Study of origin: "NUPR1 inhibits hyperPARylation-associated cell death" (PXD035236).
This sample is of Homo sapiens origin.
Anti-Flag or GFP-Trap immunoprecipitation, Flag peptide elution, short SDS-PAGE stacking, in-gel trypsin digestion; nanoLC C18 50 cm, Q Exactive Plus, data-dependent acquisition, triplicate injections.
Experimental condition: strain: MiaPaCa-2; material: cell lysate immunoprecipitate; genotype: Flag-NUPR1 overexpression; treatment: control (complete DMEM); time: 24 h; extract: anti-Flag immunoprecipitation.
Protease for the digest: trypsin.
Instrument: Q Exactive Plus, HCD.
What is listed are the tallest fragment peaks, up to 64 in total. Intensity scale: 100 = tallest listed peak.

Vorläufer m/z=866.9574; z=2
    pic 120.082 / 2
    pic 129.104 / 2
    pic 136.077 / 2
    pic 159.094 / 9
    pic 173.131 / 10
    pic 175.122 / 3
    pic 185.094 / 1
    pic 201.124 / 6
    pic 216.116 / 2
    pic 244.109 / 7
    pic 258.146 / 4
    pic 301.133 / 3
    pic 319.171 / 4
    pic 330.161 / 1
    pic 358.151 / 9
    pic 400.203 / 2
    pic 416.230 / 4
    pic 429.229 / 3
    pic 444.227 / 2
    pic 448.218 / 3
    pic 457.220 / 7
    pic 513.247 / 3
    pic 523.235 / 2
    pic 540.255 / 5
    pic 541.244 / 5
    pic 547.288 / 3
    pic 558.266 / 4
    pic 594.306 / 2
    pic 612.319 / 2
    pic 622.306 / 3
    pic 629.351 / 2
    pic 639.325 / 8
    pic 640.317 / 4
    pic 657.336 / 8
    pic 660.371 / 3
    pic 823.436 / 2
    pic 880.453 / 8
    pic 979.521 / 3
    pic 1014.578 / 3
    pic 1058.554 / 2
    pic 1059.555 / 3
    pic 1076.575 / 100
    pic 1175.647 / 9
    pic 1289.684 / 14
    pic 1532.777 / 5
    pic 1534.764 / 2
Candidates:
1. TVGWNVPVGYLVESGR, probability 0.99
Modified residues: none; Calculated mass: 1731.8944 Da; Error: +3.4 ppm; Protein: Melanotransferrin (MELTF, P08582); Protein positions: 137-152; Taxon: Homo sapiens; Measured neutral mass: 1731.900 Da; Residues whose order the peaks leave open: T1-V2, S14-G15
Fragment assignments:
1076.575  y10
1289.684  y12
173.131  a2
159.094  immonium W
1175.647  y11
358.151  internal-GWN
880.453  y8
657.336  b6
639.325  b6-H2O
244.109  internal-GW
457.220  internal-VGWN
201.124  b2
540.255  b5-H2O
541.244  b5-NH3
1532.777  y14
416.230  a4
258.146  b3
319.171  y3
640.317  b6-NH3
558.266  b5
660.371  y6
175.122  y1
1059.555  y10-NH3
301.133  internal-WN
547.288  y5
448.218  y4
979.521  y9
444.227  b4
823.436  y7
1058.554  y10-H2O
136.077  immonium Y
216.116  internal-GW-CO